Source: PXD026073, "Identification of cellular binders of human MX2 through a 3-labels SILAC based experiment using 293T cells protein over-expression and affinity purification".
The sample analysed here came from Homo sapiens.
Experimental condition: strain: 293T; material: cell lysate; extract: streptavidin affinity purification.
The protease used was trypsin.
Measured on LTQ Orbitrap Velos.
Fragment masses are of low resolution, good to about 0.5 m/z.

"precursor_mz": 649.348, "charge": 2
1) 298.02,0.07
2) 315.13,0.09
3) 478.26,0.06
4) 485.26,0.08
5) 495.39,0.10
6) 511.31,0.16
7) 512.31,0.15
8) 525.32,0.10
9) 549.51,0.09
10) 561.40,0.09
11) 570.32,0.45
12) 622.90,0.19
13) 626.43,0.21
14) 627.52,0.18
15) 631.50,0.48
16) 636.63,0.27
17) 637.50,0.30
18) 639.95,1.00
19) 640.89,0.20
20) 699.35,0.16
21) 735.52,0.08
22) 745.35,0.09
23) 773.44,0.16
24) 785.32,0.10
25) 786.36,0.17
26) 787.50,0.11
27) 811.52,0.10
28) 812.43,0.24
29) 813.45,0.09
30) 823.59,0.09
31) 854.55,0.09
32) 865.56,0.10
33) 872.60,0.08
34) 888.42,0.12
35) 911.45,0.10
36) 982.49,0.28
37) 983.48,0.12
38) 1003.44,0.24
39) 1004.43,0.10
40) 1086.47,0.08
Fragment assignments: [(639.95, "precursor-H2O 2+"), (570.32, "y10 2+"), (1003.44, "y9"), (626.43, "y6"), (773.44, "y7 or b7"), (888.42, "y8"), (1004.43, "y9 13C"), (525.32, "y5 or b5"), (1086.47, "b10"), (478.26, "b9-H2O 2+")]
Ranked matches:
#1 SAK(+8)DDFTSIIGK(+8): 0.90
Modified residues: a heavy SILAC label on K3 and a heavy SILAC label on K12; Elemental formula: C44[13C]12H92N10[15N]4O20; Calculated mass: 1296.6896 Da; Explained intensity: 36%; Backbone bonds with an ion: 5 of 11; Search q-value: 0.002; Protein: NBAS subunit of NRZ tethering complex (NBAS, A2RRP1)